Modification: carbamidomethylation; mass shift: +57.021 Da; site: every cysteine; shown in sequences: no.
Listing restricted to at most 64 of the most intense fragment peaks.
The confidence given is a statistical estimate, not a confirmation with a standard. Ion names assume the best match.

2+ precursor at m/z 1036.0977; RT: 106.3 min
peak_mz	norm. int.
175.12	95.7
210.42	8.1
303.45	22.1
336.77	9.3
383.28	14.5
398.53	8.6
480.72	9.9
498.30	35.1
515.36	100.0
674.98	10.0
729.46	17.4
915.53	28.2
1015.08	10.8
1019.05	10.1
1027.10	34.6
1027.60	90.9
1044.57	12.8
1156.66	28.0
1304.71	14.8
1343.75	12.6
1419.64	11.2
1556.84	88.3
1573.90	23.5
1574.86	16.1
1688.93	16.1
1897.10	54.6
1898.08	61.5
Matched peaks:
- 175.12: y1+ +R
- 515.36: y4+ +VLK
- 729.46: y6+ +VD
- 915.53: y8+ +GE
- 1044.57: y9+ +E
- 1304.71: y11+ +IF
- 1573.90: y14+ +GIV
- 1688.93: y15+ +D
- 383.28: b3+ +LIR
- 498.30: b4+ +D
- 1156.66: b10+
- 1556.84: b14+
- 1897.10: b17+ +VLK
- 1027.10: parent-H2O++
- 1027.60: parent-NH3++
Possible identities: {"LIRDGIVIFEGEVDVLKR": 0.90}
Theoretical neutral mass: 2070.1837 Da
Mass error: -1.4 ppm
Bond coverage: 8 of 17
Organism: Bacillus atrophaeus
Measured neutral mass: 2070.181 Da

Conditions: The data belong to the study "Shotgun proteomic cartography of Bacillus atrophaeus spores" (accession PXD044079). The sample analysed here came from Bacillus atrophaeus ATCC 9372. Sample details: strain: ATCC 9372; material: spores; extract: SDS-PAGE single band, trypsin digest. Digestion enzyme: trypsin. Which instrument? Q Exactive HF.